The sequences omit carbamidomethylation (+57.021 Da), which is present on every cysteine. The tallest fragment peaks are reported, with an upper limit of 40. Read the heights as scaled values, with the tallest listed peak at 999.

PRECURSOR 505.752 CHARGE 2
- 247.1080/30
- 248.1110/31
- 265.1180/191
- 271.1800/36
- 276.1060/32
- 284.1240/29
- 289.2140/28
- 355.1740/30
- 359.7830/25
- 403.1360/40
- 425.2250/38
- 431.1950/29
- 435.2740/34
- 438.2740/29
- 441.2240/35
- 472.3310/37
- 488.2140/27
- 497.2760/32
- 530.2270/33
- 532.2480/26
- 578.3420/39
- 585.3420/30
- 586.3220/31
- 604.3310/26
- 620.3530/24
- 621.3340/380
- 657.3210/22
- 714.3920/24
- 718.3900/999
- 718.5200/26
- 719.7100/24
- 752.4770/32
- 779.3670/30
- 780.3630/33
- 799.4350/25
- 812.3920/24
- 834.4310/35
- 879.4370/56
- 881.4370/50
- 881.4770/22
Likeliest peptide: EYPN[+0.9840]AFIR (confidence 0.80)
Annotated peaks:
- 247.1080/30 "?"
- 248.1110/31 "?"
- 265.1180/191 "a2"
- 271.1800/36 "y2-NH3"
- 276.1060/32 "?"
- 284.1240/29 "internal PN[+0.9840]A"
- 289.2140/28 "?"
- 355.1740/30 "?"
- 359.7830/25 "?"
- 403.1360/40 "?"
- 425.2250/38 "?"
- 431.1950/29 "internal PN[+0.9840]AF"
- 435.2740/34 "y3"
- 438.2740/29 "?"
- 441.2240/35 "y7++"
- 472.3310/37 "?"
- 488.2140/27 "?"
- 497.2760/32 "?"
- 530.2270/33 "?"
- 532.2480/26 "?"
- 578.3420/39 "?"
- 585.3420/30 "?"
- 586.3220/31 "?"
- 604.3310/26 "?"
- 620.3530/24 "?"
- 621.3340/380 "y5"
- 657.3210/22 "?"
- 714.3920/24 "?"
- 718.3900/999 "y6"
- 718.5200/26 "?"
- 719.7100/24 "?"
- 752.4770/32 "?"
- 779.3670/30 "?"
- 780.3630/33 "?"
- 799.4350/25 "?"
- 812.3920/24 "?"
- 834.4310/35 "?"
- 879.4370/56 "?"
- 881.4370/50 "y7"
- 881.4770/22 "?"

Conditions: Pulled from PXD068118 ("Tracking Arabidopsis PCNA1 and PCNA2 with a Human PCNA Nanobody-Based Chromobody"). The sample is from Arabidopsis thaliana. Sample conditions: material: flower buds; treatment: pull-down with RFP-Trap; extract: formaldehyde cross-linked RFP-Trap immunoprecipitate. The sample was digested using trypsin. Measurements were performed with timsTOF Pro 2 as the instrument.